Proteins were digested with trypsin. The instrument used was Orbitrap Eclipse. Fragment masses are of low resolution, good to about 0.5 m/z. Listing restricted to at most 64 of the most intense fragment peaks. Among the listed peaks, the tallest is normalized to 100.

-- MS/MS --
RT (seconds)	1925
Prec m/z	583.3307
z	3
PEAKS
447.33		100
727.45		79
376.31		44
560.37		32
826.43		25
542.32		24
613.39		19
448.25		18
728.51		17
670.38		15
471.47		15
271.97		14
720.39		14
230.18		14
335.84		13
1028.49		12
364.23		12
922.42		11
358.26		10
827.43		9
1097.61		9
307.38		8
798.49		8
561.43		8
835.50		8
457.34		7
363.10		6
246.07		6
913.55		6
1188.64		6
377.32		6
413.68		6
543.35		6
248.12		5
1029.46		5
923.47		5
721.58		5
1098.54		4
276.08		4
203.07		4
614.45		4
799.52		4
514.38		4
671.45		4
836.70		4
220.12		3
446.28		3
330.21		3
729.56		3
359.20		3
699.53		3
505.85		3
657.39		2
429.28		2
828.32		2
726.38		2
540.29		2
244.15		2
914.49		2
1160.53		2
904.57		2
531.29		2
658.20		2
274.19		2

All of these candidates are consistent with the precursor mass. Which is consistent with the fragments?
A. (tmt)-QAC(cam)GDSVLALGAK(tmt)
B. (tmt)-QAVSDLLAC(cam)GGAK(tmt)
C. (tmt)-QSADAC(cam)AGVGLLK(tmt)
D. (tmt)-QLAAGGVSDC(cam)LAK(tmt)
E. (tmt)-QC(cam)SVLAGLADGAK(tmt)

Answer: D ((tmt)-QLAAGGVSDC(cam)LAK(tmt)). A count of matched b and y ions gives 4 for A, 6 for B, 3 for C, 16 for D and 3 for E.

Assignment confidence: confident
Peak identities:
307.38,b4^2+
330.21,a1
335.84,b5^2+
358.26,b1
364.23,b6^2+
376.31,y1
377.32,y1 isotope
413.68,b7^2+
429.28,y2-H2O
447.33,y2
448.25,y2 isotope
457.34,b8^2+
505.85,b9-H2O^2+
514.38,a3
542.32,b3
560.37,y3
561.43,y3 isotope
613.39,b4
614.45,b4 isotope
670.38,b5
671.45,b5 isotope
720.39,y4
721.58,y4 isotope
727.45,b6
728.51,b6 isotope
826.43,b7
827.43,b7 isotope
835.50,y5
836.70,y5 isotope
913.55,b8
914.49,b8 isotope
922.42,y6
923.47,y6 isotope
1028.49,b9
1029.46,b9 isotope